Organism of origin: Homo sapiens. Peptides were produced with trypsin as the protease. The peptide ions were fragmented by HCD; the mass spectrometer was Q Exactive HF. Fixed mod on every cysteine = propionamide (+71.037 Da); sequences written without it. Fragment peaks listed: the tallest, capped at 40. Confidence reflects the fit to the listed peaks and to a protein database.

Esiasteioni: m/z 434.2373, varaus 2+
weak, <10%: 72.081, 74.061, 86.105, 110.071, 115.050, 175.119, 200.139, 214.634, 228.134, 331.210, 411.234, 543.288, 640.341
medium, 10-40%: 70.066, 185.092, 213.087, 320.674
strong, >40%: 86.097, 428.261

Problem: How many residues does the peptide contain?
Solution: 9 amino acid residues.

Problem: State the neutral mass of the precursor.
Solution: It is 866.460 Da, since (m/z − 1.00728) × 2 gives that value.

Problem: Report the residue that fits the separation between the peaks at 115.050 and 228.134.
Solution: The separation is 113.084, consistent with leucine or isoleucine (L/I) at residue mass 113.084.

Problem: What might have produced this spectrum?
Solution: GGLPDPGVR
Conf.: almost certain

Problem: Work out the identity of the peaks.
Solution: 428.26 [y4]; 86.10 [L/I immonium]; 70.07 [P immonium]; 320.67 [y6²⁺]; 213.09 [PD internal]; 185.09 [PD-CO internal]; 640.34 [y6]; 214.63 [y4²⁺]; 175.12 [y1]; 228.13 [b3]; 543.29 [y5]; 411.23 [y4-NH3]; 72.08 [V immonium]; 331.21 [y3]; 200.14 [a3]; 115.05 [b2]

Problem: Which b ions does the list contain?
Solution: b2 and b3.

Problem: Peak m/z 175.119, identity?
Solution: mz=175.119; ion=y1; description=the last residue (R), charge 1+

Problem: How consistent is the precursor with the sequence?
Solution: Calculated m/z 434.2378 implies an error of -1.1 ppm.